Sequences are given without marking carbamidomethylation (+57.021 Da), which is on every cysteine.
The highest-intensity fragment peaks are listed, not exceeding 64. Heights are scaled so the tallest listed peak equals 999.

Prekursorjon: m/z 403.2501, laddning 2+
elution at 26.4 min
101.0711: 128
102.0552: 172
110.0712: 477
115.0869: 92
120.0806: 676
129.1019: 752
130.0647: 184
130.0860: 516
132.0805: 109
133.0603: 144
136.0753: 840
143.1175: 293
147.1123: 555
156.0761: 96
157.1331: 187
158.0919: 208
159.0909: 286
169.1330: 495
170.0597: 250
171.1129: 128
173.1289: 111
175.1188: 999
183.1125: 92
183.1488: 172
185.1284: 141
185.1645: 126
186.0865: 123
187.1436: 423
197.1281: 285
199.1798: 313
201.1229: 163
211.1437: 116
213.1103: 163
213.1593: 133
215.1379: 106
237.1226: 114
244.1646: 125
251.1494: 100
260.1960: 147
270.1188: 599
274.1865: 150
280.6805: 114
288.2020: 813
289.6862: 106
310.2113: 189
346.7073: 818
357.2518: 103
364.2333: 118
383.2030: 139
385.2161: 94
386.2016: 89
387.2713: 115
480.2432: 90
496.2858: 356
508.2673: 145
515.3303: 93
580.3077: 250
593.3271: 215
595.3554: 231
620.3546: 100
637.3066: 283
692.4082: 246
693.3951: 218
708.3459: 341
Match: IPVLIHN
Probability: 98%
Mods: none
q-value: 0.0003
Residues whose order the peaks leave open: none
Annotated peaks:
| m/z | ion |
|---|---|
| 110.0712 | imm. H |
| 133.0603 | y1 |
| 183.1488 | a2 |
| 211.1437 | b2 |
| 270.1188 | y2 |
| 310.2113 | b3 |
| 346.7073 | y6^2 |
| 364.2333 | int(LIH) |
| 383.2030 | y3 |
| 496.2858 | y4 |
| 595.3554 | y5 |
| 692.4082 | y6 |

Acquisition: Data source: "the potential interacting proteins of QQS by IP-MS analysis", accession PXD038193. The sample under study is from Arabidopsis thaliana. Anthers at flower stages 12-15 were collected; proteins were immunoprecipitated via the FLAG or GFP tag and analysed by LC-MS/MS on an LTQ instrument. Sample conditions: material: anthers; time: flower stage 12-15; genotype: wild type; extract: anti-FLAG immunoprecipitation. Digestion of the proteins employed trypsin. The measurements used LTQ as the mass spectrometer and HCD for fragmentation.